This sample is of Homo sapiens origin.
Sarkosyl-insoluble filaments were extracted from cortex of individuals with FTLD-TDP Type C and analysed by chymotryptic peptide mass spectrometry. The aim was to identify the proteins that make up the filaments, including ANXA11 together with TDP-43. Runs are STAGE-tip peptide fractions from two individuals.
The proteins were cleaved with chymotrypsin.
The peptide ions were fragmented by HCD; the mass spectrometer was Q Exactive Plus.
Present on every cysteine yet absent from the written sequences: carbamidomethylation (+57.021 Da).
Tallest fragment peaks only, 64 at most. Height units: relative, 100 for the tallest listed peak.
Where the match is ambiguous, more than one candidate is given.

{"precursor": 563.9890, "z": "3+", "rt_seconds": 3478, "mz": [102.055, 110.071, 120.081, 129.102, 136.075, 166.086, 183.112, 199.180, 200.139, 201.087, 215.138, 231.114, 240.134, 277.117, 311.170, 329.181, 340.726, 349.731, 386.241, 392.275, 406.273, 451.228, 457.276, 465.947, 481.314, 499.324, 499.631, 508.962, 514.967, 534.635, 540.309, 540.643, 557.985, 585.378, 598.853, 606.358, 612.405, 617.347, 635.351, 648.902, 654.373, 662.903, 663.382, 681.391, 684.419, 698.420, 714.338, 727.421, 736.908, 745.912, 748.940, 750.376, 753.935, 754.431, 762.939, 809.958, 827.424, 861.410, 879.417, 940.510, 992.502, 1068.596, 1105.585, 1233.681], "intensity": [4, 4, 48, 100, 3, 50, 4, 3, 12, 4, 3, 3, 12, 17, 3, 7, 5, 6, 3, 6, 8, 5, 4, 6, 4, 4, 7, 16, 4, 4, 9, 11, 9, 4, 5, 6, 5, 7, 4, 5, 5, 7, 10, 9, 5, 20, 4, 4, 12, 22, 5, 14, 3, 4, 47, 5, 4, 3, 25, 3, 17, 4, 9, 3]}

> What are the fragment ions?
166.086	y1 +F
635.351	y5
750.376	y6 +D
879.417	y7 +E
992.502	y8 +L
1105.585	y9 +L
1233.681	y10 +K
617.347	y10²⁺
681.391	y11²⁺ +K
745.912	y12²⁺ +E
809.958	y13²⁺ +K
540.309	y13³⁺
200.139	b2 +AK
329.181	b3 +E
457.276	b4 +K
349.731	b6²⁺ +KL
406.273	b7²⁺ +L
606.358	b10²⁺ +EDR
662.903	b11²⁺ +I
698.420	b12²⁺ +A
762.939	b13²⁺ +E
277.117	y2-H2O
861.410	y7-H2O
736.908	y12-H2O²⁺
183.112	b2-NH3
311.170	b3-H2O
340.726	b6-H2O²⁺
753.935	b13-H2O²⁺
754.431	b13-NH3²⁺
557.985	p-H2O³⁺
201.087	AE internal
386.241	KEK internal
499.324	EKKL internal
102.055	imm E
120.081	imm F
540.643	y13³⁺ isotope

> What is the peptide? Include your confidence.
1. AKEKKLLEDRIAEF [99%]